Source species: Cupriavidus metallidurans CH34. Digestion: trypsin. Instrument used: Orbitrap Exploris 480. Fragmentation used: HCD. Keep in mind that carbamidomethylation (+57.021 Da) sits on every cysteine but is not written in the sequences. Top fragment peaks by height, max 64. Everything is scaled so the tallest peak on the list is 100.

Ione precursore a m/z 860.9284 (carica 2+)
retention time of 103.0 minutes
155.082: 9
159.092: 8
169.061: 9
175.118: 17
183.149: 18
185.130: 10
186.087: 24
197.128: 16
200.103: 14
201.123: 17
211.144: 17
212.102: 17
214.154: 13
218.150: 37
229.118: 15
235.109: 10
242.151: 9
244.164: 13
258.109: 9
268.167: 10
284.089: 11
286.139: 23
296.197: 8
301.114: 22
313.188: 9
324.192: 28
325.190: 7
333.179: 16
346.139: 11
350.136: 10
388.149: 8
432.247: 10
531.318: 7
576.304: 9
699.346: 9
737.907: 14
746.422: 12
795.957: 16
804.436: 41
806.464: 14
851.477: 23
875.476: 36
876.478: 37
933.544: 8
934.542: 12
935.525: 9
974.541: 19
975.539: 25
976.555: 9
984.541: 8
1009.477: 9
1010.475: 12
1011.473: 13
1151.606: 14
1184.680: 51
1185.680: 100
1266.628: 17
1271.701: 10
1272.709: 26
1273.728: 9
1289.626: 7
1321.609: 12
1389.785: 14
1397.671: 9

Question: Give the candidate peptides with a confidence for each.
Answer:
1. (pyro)-QLVMDSEEFKVVDAK - 0.99

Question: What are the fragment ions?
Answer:
218.15  y2
333.18  y3
432.25  y4
531.32  y5
935.53  y8
1151.61  y10
576.30  y10++
1266.63  y11
1397.67  y12
699.35  y12++
324.19  b3
1289.63  b11
201.12  y2-NH3
197.13  a2
296.20  a3
286.14  int(VDA)
Likely also present: GQDFSPLVAPVAQYAR [z=2] - y1 175.12, b2 186.09, b3 301.11, y7 804.44, y8 875.48, y9 974.54, y11 1184.68